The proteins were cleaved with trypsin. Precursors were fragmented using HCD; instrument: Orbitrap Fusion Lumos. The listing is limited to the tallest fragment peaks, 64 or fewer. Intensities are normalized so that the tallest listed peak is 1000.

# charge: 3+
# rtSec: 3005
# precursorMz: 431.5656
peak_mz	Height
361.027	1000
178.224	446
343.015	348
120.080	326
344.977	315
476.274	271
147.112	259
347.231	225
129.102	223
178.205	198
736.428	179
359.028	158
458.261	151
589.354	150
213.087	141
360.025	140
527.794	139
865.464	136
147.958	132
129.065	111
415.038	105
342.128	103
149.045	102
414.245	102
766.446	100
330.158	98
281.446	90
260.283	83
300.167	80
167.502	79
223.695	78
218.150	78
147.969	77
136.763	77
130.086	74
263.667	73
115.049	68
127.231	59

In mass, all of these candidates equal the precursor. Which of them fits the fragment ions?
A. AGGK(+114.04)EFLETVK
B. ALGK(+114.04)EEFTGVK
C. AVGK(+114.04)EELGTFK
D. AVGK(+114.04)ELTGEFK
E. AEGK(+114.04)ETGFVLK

Choice A (AGGK(+114.04)EFLETVK).

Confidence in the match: near certain
Ions assigned:
120.080	immonium F
129.065	b2
129.102	y1-H2O
130.086	y1-NH3
147.112	y1
347.231	y3
458.261	y4-H2O
476.274	y4
589.354	y5
736.428	y6
865.464	y7